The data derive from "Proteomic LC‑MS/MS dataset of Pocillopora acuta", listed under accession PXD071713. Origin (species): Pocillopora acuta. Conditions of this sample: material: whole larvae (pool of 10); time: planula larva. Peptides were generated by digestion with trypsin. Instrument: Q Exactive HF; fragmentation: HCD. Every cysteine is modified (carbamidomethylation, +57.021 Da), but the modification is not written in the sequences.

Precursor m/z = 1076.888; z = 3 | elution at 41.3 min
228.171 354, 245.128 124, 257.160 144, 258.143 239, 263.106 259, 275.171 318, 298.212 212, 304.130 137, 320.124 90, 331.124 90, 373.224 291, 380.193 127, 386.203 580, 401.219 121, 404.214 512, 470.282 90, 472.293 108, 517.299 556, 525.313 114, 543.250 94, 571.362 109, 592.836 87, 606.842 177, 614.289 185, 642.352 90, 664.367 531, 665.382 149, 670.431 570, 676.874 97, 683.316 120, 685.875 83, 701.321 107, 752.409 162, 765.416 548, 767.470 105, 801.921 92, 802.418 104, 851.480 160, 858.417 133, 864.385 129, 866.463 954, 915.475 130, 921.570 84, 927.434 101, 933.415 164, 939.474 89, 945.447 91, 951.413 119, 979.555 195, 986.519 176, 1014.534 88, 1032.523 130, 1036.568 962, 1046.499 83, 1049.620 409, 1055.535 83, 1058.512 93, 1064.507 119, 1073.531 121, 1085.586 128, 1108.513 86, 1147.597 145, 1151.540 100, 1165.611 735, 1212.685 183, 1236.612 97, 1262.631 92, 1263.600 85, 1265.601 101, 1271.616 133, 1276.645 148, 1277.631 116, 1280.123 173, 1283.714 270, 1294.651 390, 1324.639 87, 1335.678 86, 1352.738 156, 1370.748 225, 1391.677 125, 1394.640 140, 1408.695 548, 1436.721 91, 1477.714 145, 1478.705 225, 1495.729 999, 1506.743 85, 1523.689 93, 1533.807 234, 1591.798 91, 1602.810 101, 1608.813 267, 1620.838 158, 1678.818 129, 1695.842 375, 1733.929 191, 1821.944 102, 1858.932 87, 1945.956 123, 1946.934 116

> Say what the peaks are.
228.171 (internal-VK); 245.128 (internal-PF); 257.160 (y2-H2O+); 258.143 (y2-NH3+); 275.171 (y2+); 298.212 (b3+); 331.124 (internal-SNE); 373.224 (internal-KPF); 380.193 (internal-PPGQ); 386.203 (y3-H2O+); 404.214 (y3+); 472.293 (internal-VKPF); 517.299 (y4+); 525.313 (b10++); 606.842 (b11++); 664.367 (y5+); 670.431 (b6+); 676.874 (b13-H2O++); 685.875 (b13++); 765.416 (y6+); 801.921 (b15-H2O++); 802.418 (b15-NH3++); 866.463 (y7+); 979.555 (y8+); 1032.523 (b19++); 1036.568 (y9+); 1049.620 (b10+); 1147.597 (y10-H2O+); 1165.611 (y10+); 1212.685 (b11+); 1271.616 (y23-NH3++); 1276.645 (y11-H2O+); 1277.631 (y11-NH3+); 1280.123 (y23++); 1283.714 (b12+); 1294.651 (y11+); 1352.738 (b13-H2O+); 1370.748 (b13+); 1391.677 (y12-NH3+); 1408.695 (y12+); 1477.714 (y13-H2O+); 1478.705 (y13-NH3+); 1495.729 (y13+); 1506.743 (y27-H2O++); 1533.807 (b14+); 1591.798 (y14-NH3+); 1608.813 (y14+); 1620.838 (b15+); 1678.818 (y15-NH3+); 1695.842 (y15+); 1733.929 (b16+); 1945.956 (y17+)

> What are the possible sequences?
VVVKPFPPGQYASYSLSNEEGLTTFIEQK (near certain)